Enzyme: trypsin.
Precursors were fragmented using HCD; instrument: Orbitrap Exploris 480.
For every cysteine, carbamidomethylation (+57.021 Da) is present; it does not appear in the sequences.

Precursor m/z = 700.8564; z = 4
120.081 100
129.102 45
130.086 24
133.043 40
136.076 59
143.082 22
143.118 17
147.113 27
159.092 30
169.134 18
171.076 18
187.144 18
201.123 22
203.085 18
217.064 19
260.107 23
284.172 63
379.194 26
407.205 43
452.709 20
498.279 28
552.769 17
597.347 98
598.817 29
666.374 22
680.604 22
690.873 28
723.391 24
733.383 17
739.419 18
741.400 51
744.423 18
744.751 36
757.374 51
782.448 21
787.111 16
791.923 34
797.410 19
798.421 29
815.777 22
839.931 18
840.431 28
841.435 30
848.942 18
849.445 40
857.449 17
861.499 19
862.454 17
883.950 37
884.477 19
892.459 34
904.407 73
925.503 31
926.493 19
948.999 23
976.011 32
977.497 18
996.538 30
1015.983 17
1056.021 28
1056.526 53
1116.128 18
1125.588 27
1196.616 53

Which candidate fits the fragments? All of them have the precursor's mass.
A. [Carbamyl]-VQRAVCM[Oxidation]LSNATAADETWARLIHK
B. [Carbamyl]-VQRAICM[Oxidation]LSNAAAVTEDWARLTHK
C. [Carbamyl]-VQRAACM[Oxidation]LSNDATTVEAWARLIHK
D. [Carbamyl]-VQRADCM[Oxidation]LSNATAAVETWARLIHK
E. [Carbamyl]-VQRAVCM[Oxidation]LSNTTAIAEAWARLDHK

Answer: E

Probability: 0.85
Marked peaks: 129.102 [y_1-H2O] | 130.086 [y_1-NH3] | 133.043 [immonium C(cam)] | 143.082 [b_1] | 147.113 [y_1] | 159.092 [immonium W] | 201.123 [internal LS] | 260.107 [internal VC] | 284.172 [y_2] | 379.194 [b_6 2+] | 452.709 [b_7 2+] | 498.279 [b_4] | 552.769 [b_9 2+] | 597.347 [b_5] | 598.817 [y_10 2+] | 690.873 [y_12 2+] | 739.419 [y_6] | 741.400 [y_13 2+] | 757.374 [b_6] | 791.923 [y_14 2+] | 839.931 [y_15-H2O 2+] | 840.431 [y_15-NH3 2+] | 848.942 [y_15 2+] | 883.950 [y_16-NH3 2+] | 892.459 [y_16 2+] | 904.407 [b_7] | 925.503 [y_7] | 948.999 [y_17 2+] | 996.538 [y_8] | 1125.588 [y_9] | 1196.616 [y_10]